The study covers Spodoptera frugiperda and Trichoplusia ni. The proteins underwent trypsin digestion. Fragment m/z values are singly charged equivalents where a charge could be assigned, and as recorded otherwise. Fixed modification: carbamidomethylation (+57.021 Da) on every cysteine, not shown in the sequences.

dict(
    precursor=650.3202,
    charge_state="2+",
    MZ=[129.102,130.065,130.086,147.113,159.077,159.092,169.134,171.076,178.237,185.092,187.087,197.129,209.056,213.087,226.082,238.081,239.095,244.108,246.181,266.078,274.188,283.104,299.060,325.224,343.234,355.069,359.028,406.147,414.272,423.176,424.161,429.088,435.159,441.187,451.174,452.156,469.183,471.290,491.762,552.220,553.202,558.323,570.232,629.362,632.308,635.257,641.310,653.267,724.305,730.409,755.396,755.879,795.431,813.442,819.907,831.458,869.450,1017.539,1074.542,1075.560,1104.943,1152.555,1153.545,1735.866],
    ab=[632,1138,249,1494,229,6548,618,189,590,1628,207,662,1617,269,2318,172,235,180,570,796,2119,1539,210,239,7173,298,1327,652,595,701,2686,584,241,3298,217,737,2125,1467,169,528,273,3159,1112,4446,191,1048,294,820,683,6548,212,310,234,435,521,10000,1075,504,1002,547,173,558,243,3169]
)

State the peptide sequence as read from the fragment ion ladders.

The precursor at m/z 650.3202, charge 2+, has a neutral mass of 1298.626 Da.

Take water plus a proton (19.018) as the start and read the y series from the C-terminus:
y1 147.113: +128.095 = K
y2 246.181: +99.068 = V
y3 343.234: +97.053 = P
y4 414.272: +71.038 = A
y5 471.290: +57.018 = G
y6 558.323: +87.033 = S
y7 629.362: +71.039 = A
y8 730.409: +101.047 = T
y9 831.458: +101.049 = T
y10 1017.539: +186.081 = W
From: last y ion; to: whole peptide (MH+); difference: 282.09 = residues not identified by this step

Reading the b ions from the N-terminus, with a proton (1.007) as the start:
b? 226.082: +225.075 = residues not identified by this step
b? 283.104: +57.022 = G
b? 469.183: +186.079 = W
b? 570.232: +101.049 = T

These singly charged ions give only part of the sequence: {225.075}GWTTASGAPVK.

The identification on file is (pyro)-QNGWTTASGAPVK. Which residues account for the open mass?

Gap 225.075 -> (pyro)-QN (225.075)
Calculated mass 1298.626 Da; observed 1298.626 Da.

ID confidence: 0.99
Annotation: y1-H2O at 129.10, y1-NH3 at 130.09, y1 at 147.11, internal AS at 159.08, imm W at 159.09, internal PV-CO at 169.13, internal PV at 197.13, b2-NH3 at 209.06, b2 at 226.08, internal GW at 244.11, y2 at 246.18, b3-NH3 at 266.08, b3 at 283.10, y3-H2O at 325.22, y3 at 343.23, y4 at 414.27, a4 at 441.19, b4-H2O at 451.17, b4-NH3 at 452.16, b4 at 469.18, y5 at 471.29, b5-H2O at 552.22, b5-NH3 at 553.20, y6 at 558.32, b5 at 570.23, y7 at 629.36, precursor-H2O++ at 641.31, b6-H2O at 653.27, b7-H2O at 724.31, y8 at 730.41, y9-H2O at 813.44, y9 at 831.46, y10 at 1017.54